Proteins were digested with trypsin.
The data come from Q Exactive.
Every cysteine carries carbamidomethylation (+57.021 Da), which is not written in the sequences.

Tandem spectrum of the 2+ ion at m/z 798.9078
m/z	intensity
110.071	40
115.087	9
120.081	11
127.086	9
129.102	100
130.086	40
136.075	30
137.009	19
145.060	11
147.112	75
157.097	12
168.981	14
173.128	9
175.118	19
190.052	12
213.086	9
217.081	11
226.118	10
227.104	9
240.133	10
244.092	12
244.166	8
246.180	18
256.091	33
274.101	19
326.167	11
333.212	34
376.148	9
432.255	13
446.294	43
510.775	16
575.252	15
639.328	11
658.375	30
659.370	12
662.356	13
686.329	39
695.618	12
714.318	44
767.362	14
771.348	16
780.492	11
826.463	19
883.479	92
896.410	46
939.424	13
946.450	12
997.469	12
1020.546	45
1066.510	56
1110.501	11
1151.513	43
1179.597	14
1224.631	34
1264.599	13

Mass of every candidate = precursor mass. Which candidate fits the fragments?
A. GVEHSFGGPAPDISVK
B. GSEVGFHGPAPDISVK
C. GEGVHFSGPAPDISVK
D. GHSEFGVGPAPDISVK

B: GSEVGFHGPAPDISVK. b and y ions matched in the spectrum: 13 for A, 18 for B, 13 for C and 12 for D.

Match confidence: 99%
Fragment annotation:
* 147.112 = y1
* 246.180 = y2
* 333.212 = y3
* 446.294 = y4
* 658.375 = y6
* 826.463 = y8
* 883.479 = y9
* 1020.546 = y10
* 510.775 = y10^2
* 1224.631 = y12
* 662.356 = y13^2
* 145.060 = b2
* 274.101 = b3
* 714.318 = b7
* 771.348 = b8
* 939.424 = b10
* 1151.513 = b12
* 1264.599 = b13
* 129.102 = y1-18
* 130.086 = y1-17
* 256.091 = b3-18
* 157.097 = VG internal
* 213.086 = PD internal
* 217.081 = SE internal
* 226.118 = GPA internal
* 326.167 = PDI internal
* 110.071 = imm H
* 120.081 = imm F